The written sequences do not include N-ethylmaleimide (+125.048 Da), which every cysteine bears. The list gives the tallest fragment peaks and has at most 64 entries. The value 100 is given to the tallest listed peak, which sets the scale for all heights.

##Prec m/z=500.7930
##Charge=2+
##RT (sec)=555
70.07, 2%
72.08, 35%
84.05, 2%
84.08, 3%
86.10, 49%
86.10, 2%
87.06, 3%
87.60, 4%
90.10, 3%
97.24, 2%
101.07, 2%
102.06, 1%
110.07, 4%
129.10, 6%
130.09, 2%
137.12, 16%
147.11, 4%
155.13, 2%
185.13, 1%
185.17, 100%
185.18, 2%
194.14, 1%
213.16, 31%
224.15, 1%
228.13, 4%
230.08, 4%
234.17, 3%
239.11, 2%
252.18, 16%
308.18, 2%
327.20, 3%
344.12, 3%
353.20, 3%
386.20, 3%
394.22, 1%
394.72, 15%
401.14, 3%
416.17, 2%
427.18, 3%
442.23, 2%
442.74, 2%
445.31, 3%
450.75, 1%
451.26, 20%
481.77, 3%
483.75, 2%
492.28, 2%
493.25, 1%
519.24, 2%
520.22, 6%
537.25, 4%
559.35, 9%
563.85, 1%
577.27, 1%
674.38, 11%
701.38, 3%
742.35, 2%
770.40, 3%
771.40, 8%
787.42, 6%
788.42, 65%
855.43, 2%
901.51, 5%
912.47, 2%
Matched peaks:
* 70.07 = Imm-P
* 72.08 = Imm-V
* 86.10 = Imm-L/I
* 87.06 = Imm-N
* 137.12 = y1-H2O
* 155.13 = y1
* 185.17 = a2
* 194.14 = int(GK(+8.01))
* 213.16 = b2
* 228.13 = int(IN)
* 230.08 = int(ND)
* 234.17 = y2-H2O
* 252.18 = y2
* 308.18 = int(NGK(+8.01))
* 327.20 = b3
* 344.12 = int(NDN)
* 386.20 = y7-NH3^2
* 394.72 = y7^2
* 401.14 = int(NDNG)
* 442.23 = b4
* 442.74 = y8-NH3^2
* 445.31 = y4
* 451.26 = y8^2
* 492.28 = parent-NH3^2
* 559.35 = y5
* 674.38 = y6
* 771.40 = y7-NH3
* 788.42 = y7
* 901.51 = y8
Candidates:
1. VINDNGK(+8.01)PK(+8.01) (prob. 99%)
Mods: a heavy SILAC label on K7 and a heavy SILAC label on K9; Theoretical neutral mass: 999.5684 Da; Precursor error: +3.1 ppm; Backbone bonds with an ion: 7 of 8; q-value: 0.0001; Protein match: Heat shock protein 68 (Hsp68, O97125); Residues the ladder does not order: G6-K7

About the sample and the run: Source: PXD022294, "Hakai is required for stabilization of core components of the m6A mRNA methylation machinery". Biological source: Drosophila melanogaster. Sample details: strain: S2R+; material: cells; silac mix: Hakai knockdown (heavy) vs lacZ control knockdown (light), forward. Enzymatic digestion was performed using trypsin. The peptide ions were fragmented by HCD; the mass spectrometer was Q Exactive Plus.